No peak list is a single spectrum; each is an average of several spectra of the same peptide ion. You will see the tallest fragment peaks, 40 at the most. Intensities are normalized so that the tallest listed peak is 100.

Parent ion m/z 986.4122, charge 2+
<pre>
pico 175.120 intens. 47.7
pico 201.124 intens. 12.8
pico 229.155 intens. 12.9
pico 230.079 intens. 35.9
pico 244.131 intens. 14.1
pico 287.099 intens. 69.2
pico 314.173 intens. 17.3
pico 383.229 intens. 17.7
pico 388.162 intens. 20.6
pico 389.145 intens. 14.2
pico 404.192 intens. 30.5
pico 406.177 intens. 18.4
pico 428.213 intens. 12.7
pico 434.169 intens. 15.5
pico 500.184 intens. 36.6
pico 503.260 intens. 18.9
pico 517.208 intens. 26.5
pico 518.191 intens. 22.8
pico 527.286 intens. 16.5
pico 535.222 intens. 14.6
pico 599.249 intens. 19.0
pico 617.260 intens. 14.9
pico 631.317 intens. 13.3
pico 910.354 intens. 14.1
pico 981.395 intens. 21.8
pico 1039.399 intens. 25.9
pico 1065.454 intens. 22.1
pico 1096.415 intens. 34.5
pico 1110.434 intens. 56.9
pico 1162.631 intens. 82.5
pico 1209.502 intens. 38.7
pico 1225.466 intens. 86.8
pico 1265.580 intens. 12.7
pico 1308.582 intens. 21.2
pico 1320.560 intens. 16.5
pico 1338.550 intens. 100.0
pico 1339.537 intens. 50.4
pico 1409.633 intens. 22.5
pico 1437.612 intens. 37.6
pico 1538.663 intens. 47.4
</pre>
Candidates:
1. DNGFTVLDAC[Glutathione]QVNDR | 99%
Formula: C78H122N24O32S2
Cleavages seen: 12 of 14
Annotation:
y1: 175.120
internal TV: 201.124
b2: 230.079
b3: 287.099
y3: 404.192
a4: 406.177
b4: 434.169
y4: 503.260
b5-H2O: 517.208
b5-NH3: 518.191
b5: 535.222
b6-NH3: 617.260
y5: 631.317
y6: 1039.399
y7: 1110.434
y8: 1225.466
y9: 1338.550
y9 iso1: 1339.537
y10: 1437.612
y11: 1538.663

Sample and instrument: Sample source (organism): Escherichia coli. The spectra were recorded with HCD fragmentation.